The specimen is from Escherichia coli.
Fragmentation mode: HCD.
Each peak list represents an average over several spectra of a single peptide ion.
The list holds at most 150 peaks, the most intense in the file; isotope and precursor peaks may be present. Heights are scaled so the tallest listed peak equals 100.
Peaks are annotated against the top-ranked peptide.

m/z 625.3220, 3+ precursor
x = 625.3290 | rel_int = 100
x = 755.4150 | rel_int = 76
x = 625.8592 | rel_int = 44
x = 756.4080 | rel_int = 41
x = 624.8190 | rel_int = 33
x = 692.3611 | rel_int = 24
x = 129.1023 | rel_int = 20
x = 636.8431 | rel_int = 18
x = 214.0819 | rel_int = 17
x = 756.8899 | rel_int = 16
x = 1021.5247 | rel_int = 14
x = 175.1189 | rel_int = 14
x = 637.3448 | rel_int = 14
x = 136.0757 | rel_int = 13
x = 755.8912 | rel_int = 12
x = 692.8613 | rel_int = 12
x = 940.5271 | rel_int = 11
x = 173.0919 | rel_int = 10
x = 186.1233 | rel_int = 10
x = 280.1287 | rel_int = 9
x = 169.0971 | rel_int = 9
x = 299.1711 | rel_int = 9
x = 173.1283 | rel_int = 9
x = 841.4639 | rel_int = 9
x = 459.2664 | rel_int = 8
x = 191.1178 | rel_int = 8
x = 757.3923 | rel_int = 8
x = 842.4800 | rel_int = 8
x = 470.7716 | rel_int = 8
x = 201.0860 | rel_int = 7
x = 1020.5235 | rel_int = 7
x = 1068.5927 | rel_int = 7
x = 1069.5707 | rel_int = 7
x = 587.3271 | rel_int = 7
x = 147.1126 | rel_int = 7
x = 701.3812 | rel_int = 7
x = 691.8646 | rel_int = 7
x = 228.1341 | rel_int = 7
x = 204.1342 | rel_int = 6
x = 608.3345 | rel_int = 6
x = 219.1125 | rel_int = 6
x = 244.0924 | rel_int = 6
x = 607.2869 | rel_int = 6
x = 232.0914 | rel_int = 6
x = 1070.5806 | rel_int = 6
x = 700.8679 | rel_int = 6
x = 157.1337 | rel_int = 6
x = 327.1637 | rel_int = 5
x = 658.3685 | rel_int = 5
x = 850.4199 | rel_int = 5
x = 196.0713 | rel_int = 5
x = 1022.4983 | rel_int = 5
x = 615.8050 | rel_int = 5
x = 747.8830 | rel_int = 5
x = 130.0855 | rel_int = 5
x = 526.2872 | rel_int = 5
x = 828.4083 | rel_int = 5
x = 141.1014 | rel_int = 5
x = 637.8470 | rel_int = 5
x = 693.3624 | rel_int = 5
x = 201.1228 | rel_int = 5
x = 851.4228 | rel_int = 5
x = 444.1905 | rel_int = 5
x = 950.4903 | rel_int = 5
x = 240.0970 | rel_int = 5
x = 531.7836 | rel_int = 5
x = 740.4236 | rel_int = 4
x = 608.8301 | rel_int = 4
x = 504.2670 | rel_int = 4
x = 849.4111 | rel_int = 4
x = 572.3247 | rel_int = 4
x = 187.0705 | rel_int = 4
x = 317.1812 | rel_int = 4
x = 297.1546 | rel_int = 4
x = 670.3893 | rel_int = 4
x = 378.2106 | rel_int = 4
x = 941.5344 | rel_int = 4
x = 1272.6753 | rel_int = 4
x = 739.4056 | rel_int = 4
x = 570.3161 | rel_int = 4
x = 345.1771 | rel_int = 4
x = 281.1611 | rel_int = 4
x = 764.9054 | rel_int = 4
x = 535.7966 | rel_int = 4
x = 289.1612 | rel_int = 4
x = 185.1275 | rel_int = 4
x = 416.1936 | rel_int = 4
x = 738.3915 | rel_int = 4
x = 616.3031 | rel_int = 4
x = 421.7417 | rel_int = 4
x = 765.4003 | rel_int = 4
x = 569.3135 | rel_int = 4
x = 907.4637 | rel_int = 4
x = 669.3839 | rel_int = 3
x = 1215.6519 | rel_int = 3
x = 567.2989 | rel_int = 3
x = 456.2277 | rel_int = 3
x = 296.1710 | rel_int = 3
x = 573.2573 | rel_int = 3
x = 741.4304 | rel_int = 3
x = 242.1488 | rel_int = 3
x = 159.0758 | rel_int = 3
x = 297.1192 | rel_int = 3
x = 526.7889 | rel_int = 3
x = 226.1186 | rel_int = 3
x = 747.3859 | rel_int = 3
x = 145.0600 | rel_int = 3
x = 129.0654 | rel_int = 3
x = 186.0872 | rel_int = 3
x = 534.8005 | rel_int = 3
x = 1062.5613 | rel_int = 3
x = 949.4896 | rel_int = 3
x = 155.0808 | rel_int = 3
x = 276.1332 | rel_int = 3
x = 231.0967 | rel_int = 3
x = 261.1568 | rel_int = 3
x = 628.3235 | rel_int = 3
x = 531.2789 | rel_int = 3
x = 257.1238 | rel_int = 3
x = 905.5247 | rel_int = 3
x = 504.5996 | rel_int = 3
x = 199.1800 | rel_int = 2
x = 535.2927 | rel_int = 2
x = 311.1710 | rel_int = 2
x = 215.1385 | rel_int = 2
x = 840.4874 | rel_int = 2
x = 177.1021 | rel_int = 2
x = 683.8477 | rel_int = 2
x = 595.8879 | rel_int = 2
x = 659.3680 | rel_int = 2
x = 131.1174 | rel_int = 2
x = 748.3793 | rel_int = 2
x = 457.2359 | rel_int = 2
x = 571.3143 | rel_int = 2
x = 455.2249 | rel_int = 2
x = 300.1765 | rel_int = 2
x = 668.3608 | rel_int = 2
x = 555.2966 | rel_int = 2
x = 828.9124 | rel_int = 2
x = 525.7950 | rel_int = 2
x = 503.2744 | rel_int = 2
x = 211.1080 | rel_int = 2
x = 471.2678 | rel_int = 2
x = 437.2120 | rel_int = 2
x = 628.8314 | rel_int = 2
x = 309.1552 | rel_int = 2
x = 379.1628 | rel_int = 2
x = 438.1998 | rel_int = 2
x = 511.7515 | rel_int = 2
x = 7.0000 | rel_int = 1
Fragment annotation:
* 145.0600 = b2
* 175.1189 = y1
* 214.0819 = b3-H2O
* 232.0914 = b3
* 289.1612 = y2
* 297.1546 = int. PAQ
* 299.1711 = int. QAV
* 300.1765 = int. QAV 13C
* 317.1812 = a4
* 327.1637 = b4-H2O
* 345.1771 = b4
* 378.2106 = y7++
* 455.2249 = b5-H2O
* 457.2359 = int. SLQQ
* 459.2664 = y4
* 535.2927 = y9++
* 587.3271 = y5
* 625.3290 = prec+++
* 658.3685 = y6
* 659.3680 = y6 13C
* 738.3915 = y7-NH3
* 755.4150 = y7
* 756.4080 = y7 13C
* 756.8899 = y13-NH3++
* 757.3923 = y13-NH3++ 13C
* 850.4199 = b16++
* 1069.5707 = y9
* 1070.5806 = y9 13C
Candidate: GSSLQQGFQK(+58.01)PAQAVNR
Confidence: 99%
Other contenders: -
Matched intensity: 36%
Source protein: Translation initiation factor IF-2 (infB, P0A705)
Protein positions: 292-308
Organism: Escherichia coli
Stretches of unproven order: G1-S2, Q5-F8, Q9-K10, A14-V15